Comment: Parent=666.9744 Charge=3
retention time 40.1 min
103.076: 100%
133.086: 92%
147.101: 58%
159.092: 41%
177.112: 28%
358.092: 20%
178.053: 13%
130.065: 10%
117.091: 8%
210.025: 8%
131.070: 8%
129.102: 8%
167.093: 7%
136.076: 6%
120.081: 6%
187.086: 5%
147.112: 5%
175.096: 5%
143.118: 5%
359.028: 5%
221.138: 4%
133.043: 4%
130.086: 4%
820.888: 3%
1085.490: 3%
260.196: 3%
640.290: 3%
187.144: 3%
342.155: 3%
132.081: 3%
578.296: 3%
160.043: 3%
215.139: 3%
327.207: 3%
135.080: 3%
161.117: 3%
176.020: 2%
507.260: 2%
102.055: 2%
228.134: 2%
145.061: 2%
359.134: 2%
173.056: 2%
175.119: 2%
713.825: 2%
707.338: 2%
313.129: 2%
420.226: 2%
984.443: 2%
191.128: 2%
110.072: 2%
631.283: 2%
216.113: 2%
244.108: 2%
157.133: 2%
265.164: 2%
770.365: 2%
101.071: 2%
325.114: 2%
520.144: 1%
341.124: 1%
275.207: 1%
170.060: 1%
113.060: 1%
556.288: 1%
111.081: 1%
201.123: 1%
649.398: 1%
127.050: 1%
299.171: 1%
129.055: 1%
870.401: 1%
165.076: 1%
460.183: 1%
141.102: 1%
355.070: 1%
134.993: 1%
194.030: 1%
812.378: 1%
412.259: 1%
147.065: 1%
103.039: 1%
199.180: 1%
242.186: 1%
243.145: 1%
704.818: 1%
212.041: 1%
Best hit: DGWTLFH[Carbamidomethyl]TNYEASC[Carbamidomethyl]LK
Confidence: 75%
Could also be: nothing close
Fragment annotation:
147.112 y1
260.196 y2
420.226 y3
507.260 y4
578.296 y5
707.338 y6
870.401 y7
984.443 y8
1085.490 y9
640.290 y10^2
713.825 y11^2
770.365 y12^2
820.888 y13^2
173.056 b2
359.134 b3
460.183 b4
129.102 y1-18
130.086 y1-17
242.186 y2-18
631.283 y10-18^2
704.818 y11-18^2
812.378 y13-17^2
341.124 b3-18
145.061 a2
102.055 Imm-E
110.072 Imm-H
120.081 Imm-F
133.043 Imm-C(cam)
136.076 Imm-Y
159.092 Imm-W

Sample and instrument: The sample is from Macrostomum lignano. Sample details: strain: DV1; material: adhesive footprints. The sample was digested using trypsin. Fragmentation: HCD; instrument: Q Exactive.